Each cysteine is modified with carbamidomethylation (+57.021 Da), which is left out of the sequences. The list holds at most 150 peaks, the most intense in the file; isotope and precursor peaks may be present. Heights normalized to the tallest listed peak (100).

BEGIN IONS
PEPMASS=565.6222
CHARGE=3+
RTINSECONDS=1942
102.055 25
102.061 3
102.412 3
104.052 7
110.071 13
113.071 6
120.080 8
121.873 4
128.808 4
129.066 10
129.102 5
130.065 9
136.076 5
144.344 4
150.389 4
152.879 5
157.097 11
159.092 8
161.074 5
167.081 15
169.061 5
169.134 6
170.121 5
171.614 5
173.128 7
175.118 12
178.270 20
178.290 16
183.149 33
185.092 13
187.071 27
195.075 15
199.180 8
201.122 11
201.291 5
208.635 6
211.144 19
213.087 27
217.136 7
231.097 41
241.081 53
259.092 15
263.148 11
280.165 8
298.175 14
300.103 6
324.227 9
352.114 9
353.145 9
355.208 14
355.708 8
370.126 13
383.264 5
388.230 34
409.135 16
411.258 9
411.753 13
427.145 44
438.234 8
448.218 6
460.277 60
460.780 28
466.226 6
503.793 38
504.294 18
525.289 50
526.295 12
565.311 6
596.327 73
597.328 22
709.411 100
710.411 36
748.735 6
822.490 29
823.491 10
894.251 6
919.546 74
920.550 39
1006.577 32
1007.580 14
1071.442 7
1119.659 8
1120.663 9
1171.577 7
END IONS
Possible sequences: {"EEEGMLSPILAHGGVR": "99%"}
Theoretical neutral mass: 1693.8458 Da
Mass error: -0.6 ppm
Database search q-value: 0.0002
Taxon: Homo sapiens
Observed mass: 1693.845 Da
Order taken from the database: E3-M5, G13-V15
Annotated peaks: y7 at 709.411, y9 at 919.546, y6 at 596.327, y9++ at 460.277, b2-H2O at 241.081, y5 at 525.289, b4-H2O at 427.145, a2 at 231.097, y9 M+1 at 920.550, y10++ at 503.793, y7 M+1 at 710.411, y4 at 388.230, PI-CO internal at 183.149, y10 at 1006.577, y8 at 822.490, y9++ M+1 at 460.780, EG internal at 187.071, a1 at 102.055, y6 M+1 at 597.328, PI internal at 211.144, y10++ M+1 at 504.294, b2 at 259.092, SP-H2O internal at 167.081, LSP internal at 298.175, y10 M+1 at 1007.580, y7++ at 355.208, b3-H2O at 370.126, SP internal at 185.092, imm(H) at 110.071, y8++ at 411.753, y1 at 175.118, y5 M+1 at 526.295, GV internal at 157.097, LS internal at 201.122, y5++ at 263.148, y8 M+1 at 823.491, y11 M+1 at 1120.663, LSPI internal at 411.258, PIL internal at 324.227, LSP-H2O internal at 280.165, y11 at 1119.659, y7++ M+1 at 355.708, imm(M) at 104.052, LS-CO internal at 173.128, EG-H2O internal at 169.061, GV-CO internal at 129.102

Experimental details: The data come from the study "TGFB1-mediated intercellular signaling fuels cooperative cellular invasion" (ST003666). The sample derives from Homo sapiens. Experimental condition: material: conditioned medium; strain: leader subpopulation. The proteins were cleaved with trypsin. Recorded with HCD fragmentation (instrument: Thermo Orbitrap Fusion Lumos Tribrid).